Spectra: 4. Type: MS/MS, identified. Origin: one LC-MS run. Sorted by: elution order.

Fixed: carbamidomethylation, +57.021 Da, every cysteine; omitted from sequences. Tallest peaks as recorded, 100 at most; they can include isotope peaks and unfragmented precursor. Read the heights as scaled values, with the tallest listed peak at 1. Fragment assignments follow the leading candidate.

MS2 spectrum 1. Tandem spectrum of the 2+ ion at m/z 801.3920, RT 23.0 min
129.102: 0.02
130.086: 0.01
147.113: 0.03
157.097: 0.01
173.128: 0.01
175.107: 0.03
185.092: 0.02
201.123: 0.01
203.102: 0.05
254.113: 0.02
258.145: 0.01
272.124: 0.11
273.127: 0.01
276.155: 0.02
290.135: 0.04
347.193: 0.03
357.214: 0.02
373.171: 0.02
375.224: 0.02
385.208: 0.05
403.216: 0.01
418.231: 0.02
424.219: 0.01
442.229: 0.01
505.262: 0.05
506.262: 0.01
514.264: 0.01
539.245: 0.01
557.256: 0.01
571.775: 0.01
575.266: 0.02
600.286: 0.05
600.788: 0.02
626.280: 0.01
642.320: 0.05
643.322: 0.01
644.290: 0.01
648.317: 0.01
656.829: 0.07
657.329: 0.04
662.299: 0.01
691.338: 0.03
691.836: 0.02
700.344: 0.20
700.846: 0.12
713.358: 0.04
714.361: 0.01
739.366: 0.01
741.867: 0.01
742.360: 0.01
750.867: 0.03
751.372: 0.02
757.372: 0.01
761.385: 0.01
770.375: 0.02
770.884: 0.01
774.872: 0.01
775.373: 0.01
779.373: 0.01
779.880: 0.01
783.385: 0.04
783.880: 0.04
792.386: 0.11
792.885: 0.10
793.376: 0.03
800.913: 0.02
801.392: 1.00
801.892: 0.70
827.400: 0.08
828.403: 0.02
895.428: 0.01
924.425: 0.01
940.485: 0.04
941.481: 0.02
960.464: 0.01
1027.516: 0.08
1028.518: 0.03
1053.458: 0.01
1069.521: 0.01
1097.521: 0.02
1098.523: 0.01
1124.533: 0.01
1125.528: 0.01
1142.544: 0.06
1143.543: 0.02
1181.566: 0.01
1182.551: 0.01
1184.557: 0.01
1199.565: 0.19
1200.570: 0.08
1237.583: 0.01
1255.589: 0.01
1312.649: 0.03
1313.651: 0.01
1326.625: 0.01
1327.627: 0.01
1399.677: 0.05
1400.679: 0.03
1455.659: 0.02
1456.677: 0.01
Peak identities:
m/z 147.11: y1+
m/z 276.16: y2+
m/z 347.19: y3+
m/z 418.23: y4+
m/z 505.26: y5+
m/z 642.32: y6+
m/z 713.36: y7+
m/z 827.40: y8+
m/z 940.49: y9+
m/z 1027.52: y10+
m/z 514.26: y10++
m/z 1142.54: y11+
m/z 571.78: y11++
m/z 1199.57: y12+
m/z 600.29: y12++
m/z 1312.65: y13+
m/z 656.83: y13++
m/z 1399.68: y14+
m/z 700.34: y14++
m/z 750.87: y15++
m/z 203.10: b2+
m/z 290.14: b3+
m/z 403.22: b4+
m/z 575.27: b6+
m/z 662.30: b7+
m/z 960.46: b10+
m/z 1097.52: b11+
m/z 1184.56: b12+
m/z 1255.59: b13+
m/z 1326.63: b14+
m/z 1455.66: b15+
m/z 129.10: y1-H2O+
m/z 130.09: y1-NH3+
m/z 258.15: y2-H2O+
m/z 1124.53: y11-H2O+
m/z 648.32: y13-NH3++
m/z 691.34: y14-H2O++
m/z 741.87: y15-H2O++
m/z 742.36: y15-NH3++
m/z 185.09: b2-H2O+
m/z 272.12: b3-H2O+
m/z 385.21: b4-H2O+
m/z 442.23: b5-H2O+
m/z 557.26: b6-H2O+
m/z 644.29: b7-H2O+
m/z 757.37: b8-H2O+
m/z 1237.58: b13-H2O+
m/z 175.11: a2+
m/z 375.22: a4+
m/z 1069.52: a11+
m/z 792.39: p-H2O++
m/z 801.39: p++
m/z 173.13: SL-CO internal
m/z 201.12: SL internal
m/z 373.17: SLGD internal
m/z 273.13: b3-H2O+ M+1
m/z 506.26: y5+ M+1
m/z 600.79: y12++ M+1
m/z 643.32: y6+ M+1
m/z 657.33: y13++ M+1
m/z 691.84: y14-H2O++ M+1
m/z 700.85: y14++ M+1
m/z 714.36: y7+ M+1
m/z 751.37: y15++ M+1
m/z 792.89: p-H2O++ M+1
m/z 801.89: p++ M+1
m/z 828.40: y8+ M+1
m/z 941.48: y9+ M+1
m/z 1028.52: y10+ M+1
m/z 1098.52: b11+ M+1
m/z 1125.53: y11-H2O+ M+1
m/z 1143.54: y11+ M+1
m/z 1200.57: y12+ M+1
m/z 1313.65: y13+ M+1
m/z 1327.63: b14+ M+1
m/z 1400.68: y14+ M+1
Candidates:
1) TTSLGDSLNAHSAAEK (prob. 0.99)
PTMs: none; Calculated mass: 1600.7693 Da; Share of listed intensity explained: 92%; Neutral mass: 1600.769 Da

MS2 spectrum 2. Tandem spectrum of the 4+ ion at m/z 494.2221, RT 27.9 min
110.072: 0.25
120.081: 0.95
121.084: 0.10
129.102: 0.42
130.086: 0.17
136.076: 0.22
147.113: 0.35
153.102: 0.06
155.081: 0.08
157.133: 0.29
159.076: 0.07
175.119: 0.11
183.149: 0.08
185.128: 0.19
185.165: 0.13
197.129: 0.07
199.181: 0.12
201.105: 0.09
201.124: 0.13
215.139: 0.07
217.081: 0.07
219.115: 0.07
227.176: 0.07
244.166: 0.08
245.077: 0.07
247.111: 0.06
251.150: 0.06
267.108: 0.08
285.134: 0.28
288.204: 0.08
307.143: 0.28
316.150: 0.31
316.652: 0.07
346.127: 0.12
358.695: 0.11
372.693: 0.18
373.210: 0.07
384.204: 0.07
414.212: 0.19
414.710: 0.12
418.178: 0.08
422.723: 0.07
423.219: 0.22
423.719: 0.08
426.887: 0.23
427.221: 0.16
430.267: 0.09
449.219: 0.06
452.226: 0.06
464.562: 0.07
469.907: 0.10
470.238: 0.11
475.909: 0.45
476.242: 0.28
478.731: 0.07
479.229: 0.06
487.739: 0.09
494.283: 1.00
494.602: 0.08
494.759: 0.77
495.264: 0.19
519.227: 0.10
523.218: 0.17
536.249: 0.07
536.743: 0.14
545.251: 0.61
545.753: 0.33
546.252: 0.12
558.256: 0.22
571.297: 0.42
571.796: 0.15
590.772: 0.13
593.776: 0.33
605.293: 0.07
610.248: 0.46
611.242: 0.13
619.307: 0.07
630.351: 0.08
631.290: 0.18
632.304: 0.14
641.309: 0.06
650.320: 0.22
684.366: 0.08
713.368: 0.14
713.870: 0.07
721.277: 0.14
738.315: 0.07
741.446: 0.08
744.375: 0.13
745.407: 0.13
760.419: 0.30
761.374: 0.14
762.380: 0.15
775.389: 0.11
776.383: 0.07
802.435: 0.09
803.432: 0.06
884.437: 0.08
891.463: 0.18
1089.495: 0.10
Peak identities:
m/z 147.11: y1+
m/z 307.14: y2+
m/z 523.22: y4+
m/z 610.25: y5+
m/z 738.32: y6+
m/z 267.11: b2+
m/z 631.29: b5+
m/z 316.15: b5++
m/z 744.38: b6+
m/z 372.69: b6++
m/z 423.22: b7++
m/z 487.74: b8++
m/z 1089.50: b9+
m/z 545.25: b9++
m/z 129.10: y1-H2O+
m/z 130.09: y1-NH3+
m/z 418.18: y3-H2O+
m/z 721.28: y6-NH3+
m/z 414.21: b7-H2O++
m/z 478.73: b8-H2O++
m/z 536.25: b9-H2O++
m/z 536.74: b9-NH3++
m/z 346.13: TED internal
m/z 110.07: imm(H)
m/z 120.08: imm(F)
m/z 121.08: imm(F) M+1
m/z 316.65: b5++ M+1
m/z 414.71: b7-H2O++ M+1
m/z 423.72: b7++ M+1
m/z 479.23: b8-H2O++ M+1
m/z 545.75: b9++ M+1
m/z 546.25: b9++ M+2
Candidates:
1) HEHLNLTEDFQSSECK (prob. 0.99)
PTMs: only the fixed ones; Calculated mass: 1972.8585 Da; Share of listed intensity explained: 39%; Neutral mass: 1972.859 Da

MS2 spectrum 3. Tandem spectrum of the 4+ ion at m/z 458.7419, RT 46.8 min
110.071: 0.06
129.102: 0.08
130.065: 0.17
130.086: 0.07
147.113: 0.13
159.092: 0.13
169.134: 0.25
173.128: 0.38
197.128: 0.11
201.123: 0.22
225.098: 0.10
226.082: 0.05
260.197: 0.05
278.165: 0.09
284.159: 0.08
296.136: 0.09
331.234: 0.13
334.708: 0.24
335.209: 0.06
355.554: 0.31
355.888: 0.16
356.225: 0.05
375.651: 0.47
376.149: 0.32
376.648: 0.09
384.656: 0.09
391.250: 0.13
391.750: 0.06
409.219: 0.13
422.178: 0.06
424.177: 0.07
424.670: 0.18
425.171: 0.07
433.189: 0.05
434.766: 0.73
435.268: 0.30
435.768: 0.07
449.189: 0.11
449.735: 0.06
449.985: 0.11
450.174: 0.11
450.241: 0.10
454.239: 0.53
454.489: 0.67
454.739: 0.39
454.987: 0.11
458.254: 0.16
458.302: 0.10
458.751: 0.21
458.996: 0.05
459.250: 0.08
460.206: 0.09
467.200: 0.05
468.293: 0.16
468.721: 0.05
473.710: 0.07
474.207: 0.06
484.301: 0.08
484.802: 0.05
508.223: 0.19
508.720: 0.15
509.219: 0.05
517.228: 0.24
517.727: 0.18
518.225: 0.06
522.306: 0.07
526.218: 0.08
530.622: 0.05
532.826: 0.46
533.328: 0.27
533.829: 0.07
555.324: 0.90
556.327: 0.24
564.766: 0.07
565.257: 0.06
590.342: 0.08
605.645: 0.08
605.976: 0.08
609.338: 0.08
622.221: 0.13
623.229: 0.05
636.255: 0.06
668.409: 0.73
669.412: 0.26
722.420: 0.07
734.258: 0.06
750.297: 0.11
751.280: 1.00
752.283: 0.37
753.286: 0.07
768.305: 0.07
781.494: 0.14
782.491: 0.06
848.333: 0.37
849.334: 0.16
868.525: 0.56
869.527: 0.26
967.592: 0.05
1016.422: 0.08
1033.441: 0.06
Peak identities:
m/z 147.11: y1+
m/z 260.20: y2+
m/z 331.23: y3+
m/z 468.29: y4+
m/z 555.32: y5+
m/z 278.17: y5++
m/z 668.41: y6+
m/z 334.71: y6++
m/z 781.49: y7+
m/z 391.25: y7++
m/z 868.53: y8+
m/z 434.77: y8++
m/z 967.59: y9+
m/z 484.30: y9++
m/z 532.83: y10++
m/z 355.55: y10+++
m/z 590.34: y11++
m/z 530.62: y14+++
m/z 467.20: b4+
m/z 768.31: b6+
m/z 384.66: b6++
m/z 129.10: y1-H2O+
m/z 130.09: y1-NH3+
m/z 225.10: b2-H2O+
m/z 226.08: b2-NH3+
m/z 449.19: b4-H2O+
m/z 450.17: b4-NH3+
m/z 636.26: b5-NH3+
m/z 750.30: b6-H2O+
m/z 751.28: b6-NH3+
m/z 375.65: b6-H2O++
m/z 848.33: b7-NH3+
m/z 424.18: b7-H2O++
m/z 424.67: b7-NH3++
m/z 473.71: b8-H2O++
m/z 1033.44: b9-H2O+
m/z 517.23: b9-H2O++
m/z 454.24: p-H2O++++
m/z 454.49: p-NH3++++
m/z 169.13: PV-CO internal
m/z 173.13: SL-CO internal
m/z 197.13: PV internal
m/z 201.12: SL internal
m/z 284.16: PVS internal
m/z 296.14: SHA internal
m/z 409.22: ISHA internal
m/z 110.07: imm(H)
m/z 159.09: imm(W)
m/z 335.21: y6++ M+1
m/z 355.89: y10+++ M+1
m/z 356.23: y10+++ M+2
m/z 391.75: y7++ M+1
m/z 425.17: b7-NH3++ M+1
m/z 435.27: y8++ M+1
m/z 435.77: y8++ M+2
m/z 454.74: p-NH3++++ M+1
m/z 454.99: p-NH3++++ M+2
m/z 474.21: b8-H2O++ M+1
m/z 484.80: y9++ M+1
m/z 517.73: b9-H2O++ M+1
m/z 518.23: b9-H2O++ M+2
m/z 533.33: y10++ M+1
m/z 533.83: y10++ M+2
m/z 556.33: y5+ M+1
m/z 669.41: y6+ M+1
m/z 752.28: b6-NH3+ M+1
m/z 753.29: b6-NH3+ M+2
m/z 782.49: y7+ M+1
m/z 849.33: b7-NH3+ M+1
m/z 869.53: y8+ M+1
Candidates:
1) QNSHWDPVSLISHALK (prob. 0.99)
PTMs: none; Calculated mass: 1830.9377 Da; Share of listed intensity explained: 83%; Neutral mass: 1830.938 Da

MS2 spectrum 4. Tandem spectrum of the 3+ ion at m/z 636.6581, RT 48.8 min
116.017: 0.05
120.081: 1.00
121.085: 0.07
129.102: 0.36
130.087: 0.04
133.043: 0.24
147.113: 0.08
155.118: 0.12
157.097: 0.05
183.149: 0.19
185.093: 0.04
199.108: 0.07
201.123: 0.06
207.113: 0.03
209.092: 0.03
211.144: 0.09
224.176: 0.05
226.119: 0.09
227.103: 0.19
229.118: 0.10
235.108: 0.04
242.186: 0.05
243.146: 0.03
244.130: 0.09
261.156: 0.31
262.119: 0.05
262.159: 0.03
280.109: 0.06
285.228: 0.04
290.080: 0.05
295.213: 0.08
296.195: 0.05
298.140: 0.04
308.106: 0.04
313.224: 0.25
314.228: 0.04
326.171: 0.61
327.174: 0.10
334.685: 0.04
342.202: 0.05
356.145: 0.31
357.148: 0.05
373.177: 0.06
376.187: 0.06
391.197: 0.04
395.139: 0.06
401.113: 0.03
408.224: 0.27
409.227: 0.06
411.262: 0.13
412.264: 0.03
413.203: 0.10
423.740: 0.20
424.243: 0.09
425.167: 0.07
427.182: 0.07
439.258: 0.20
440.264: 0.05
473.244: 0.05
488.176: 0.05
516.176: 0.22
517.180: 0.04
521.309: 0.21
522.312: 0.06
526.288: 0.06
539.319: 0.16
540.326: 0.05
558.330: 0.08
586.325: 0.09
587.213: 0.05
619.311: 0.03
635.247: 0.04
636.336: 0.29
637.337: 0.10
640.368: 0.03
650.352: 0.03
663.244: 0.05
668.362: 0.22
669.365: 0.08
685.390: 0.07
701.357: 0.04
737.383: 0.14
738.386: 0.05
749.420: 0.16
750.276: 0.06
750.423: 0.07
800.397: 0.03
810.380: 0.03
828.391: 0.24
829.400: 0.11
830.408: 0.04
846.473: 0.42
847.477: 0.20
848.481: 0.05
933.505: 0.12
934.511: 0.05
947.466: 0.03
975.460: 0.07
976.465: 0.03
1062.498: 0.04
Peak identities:
m/z 147.11: y1+
m/z 261.16: y2+
m/z 408.22: y3+
m/z 521.31: y4+
m/z 749.42: y6+
m/z 846.47: y7+
m/z 423.74: y7++
m/z 933.51: y8+
m/z 242.19: b2+
m/z 313.22: b3+
m/z 539.32: b5+
m/z 668.36: b6+
m/z 334.69: b6++
m/z 828.39: b7+
m/z 975.46: b8+
m/z 1062.50: b9+
m/z 129.10: y1-H2O+
m/z 130.09: y1-NH3+
m/z 243.15: y2-H2O+
m/z 244.13: y2-NH3+
m/z 391.20: y3-NH3+
m/z 619.31: y5-NH3+
m/z 224.18: b2-H2O+
m/z 295.21: b3-H2O+
m/z 296.20: b3-NH3+
m/z 650.35: b6-H2O+
m/z 326.17: b6-NH3++
m/z 810.38: b7-H2O+
m/z 285.23: a3+
m/z 640.37: a6+
m/z 800.40: a7+
m/z 947.47: a8+
m/z 157.10: SP-CO internal
m/z 183.15: PL-CO internal
m/z 185.09: SP internal
m/z 199.11: PE-CO internal
m/z 201.12: LD-CO internal
m/z 207.11: FS-CO internal
m/z 209.09: PE-H2O internal
m/z 211.14: PL internal
m/z 227.10: PE internal
m/z 229.12: LD internal
m/z 235.11: FS internal
m/z 262.12: FN internal
m/z 280.11: CF-CO internal
m/z 290.08: EC internal
m/z 298.14: APE internal
m/z 308.11: CF internal
m/z 342.20: LDL internal
m/z 356.15: PEE internal
m/z 376.19: DLF internal
m/z 395.14: CFS internal
m/z 413.20: SPLD internal
m/z 427.18: APEE internal
m/z 439.26: PLDL internal
m/z 516.18: PEEC internal
m/z 586.33: PLDLF internal
m/z 663.24: PEECF internal
m/z 750.28: PEECFS internal
m/z 120.08: imm(F)
m/z 133.04: imm(C(cam))
m/z 121.09: imm(F) M+1
m/z 262.16: y2+ M+1
m/z 314.23: b3+ M+1
m/z 357.15: PEE internal M+1
m/z 409.23: y3+ M+1
m/z 424.24: y7++ M+1
m/z 440.26: PLDL internal M+1
m/z 517.18: PEEC internal M+1
m/z 522.31: y4+ M+1
m/z 540.33: b5+ M+1
m/z 669.37: b6+ M+1
m/z 750.42: y6+ M+1
m/z 829.40: b7+ M+1
m/z 830.41: b7+ M+2
m/z 847.48: y7+ M+1
m/z 848.48: y7+ M+2
m/z 934.51: y8+ M+1
m/z 976.47: b8+ M+1
Candidates:
1) KLAPEECFSPLDLFNK (prob. 0.99)
PTMs: only the fixed ones; Calculated mass: 1906.9499 Da; Share of listed intensity explained: 85%; Neutral mass: 1906.952 Da

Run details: Conditions of this sample: run type: standard. Fragmentation mode: HCD. The sample consists of synthetic peptides.